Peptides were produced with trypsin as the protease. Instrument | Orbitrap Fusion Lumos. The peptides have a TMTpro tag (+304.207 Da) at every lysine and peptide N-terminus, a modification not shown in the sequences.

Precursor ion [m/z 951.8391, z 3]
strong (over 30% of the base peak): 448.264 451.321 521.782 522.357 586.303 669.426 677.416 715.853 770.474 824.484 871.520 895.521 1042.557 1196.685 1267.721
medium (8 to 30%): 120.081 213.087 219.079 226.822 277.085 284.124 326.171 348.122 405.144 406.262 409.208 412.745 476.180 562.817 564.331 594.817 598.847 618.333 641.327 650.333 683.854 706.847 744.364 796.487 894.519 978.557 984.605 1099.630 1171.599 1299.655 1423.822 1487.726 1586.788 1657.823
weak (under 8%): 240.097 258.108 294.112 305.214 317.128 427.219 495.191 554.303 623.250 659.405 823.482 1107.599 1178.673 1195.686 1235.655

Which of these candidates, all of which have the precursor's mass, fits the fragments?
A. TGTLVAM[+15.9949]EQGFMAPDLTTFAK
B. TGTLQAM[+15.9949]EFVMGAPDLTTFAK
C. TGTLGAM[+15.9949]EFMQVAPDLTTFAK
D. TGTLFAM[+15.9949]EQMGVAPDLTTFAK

D: TGTLFAM[+15.9949]EQMGVAPDLTTFAK. In terms of matched b and y ions, the counts are 15 for A, 16 for B, 16 for C and 22 for D.

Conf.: 99%
Fragment annotation: 451.321 (y1 +K) | 522.357 (y2 +A) | 669.426 (y3 +F) | 770.474 (y4 +T) | 871.520 (y5 +T) | 984.605 (y6 +L) | 1099.630 (y7 +D) | 1196.685 (y8 +P) | 598.847 (y8^2) | 1267.721 (y9 +A) | 1423.822 (y11 +GV) | 406.262 (b1 +T) | 564.331 (b3 +GT) | 677.416 (b4 +L) | 824.484 (b5 +F) | 895.521 (b6 +A) | 1042.557 (b7 +M[+15.9949]) | 1171.599 (b8 +E) | 1299.655 (b9 +Q) | 1487.726 (b11 +MG) | 1586.788 (b12 +V) | 1657.823 (b13 +A) | 1178.673 (y8-H2O) | 659.405 (b4-H2O) | 978.557 (b7-CH4SO) | 1107.599 (b8-CH4SO) | 1235.655 (b9-CH4SO) | 796.487 (a5) | 213.087 (int(PD)) | 219.079 (int(AM[+15.9949])) | 240.097 (int(EQ-H2O)) | 258.108 (int(EQ)) | 277.085 (int(M[+15.9949]E)) | 284.124 (int(APD)) | 317.128 (int(QMG)) | 326.171 (int(PDL)) | 348.122 (int(AM[+15.9949]E)) | 405.144 (int(M[+15.9949]EQ)) | 427.219 (int(PDLT)) | 476.180 (int(AM[+15.9949]EQ)) | 495.191 (int(FAM[+15.9949]E)) | 120.081 (F immonium) | 305.214 (tag ion)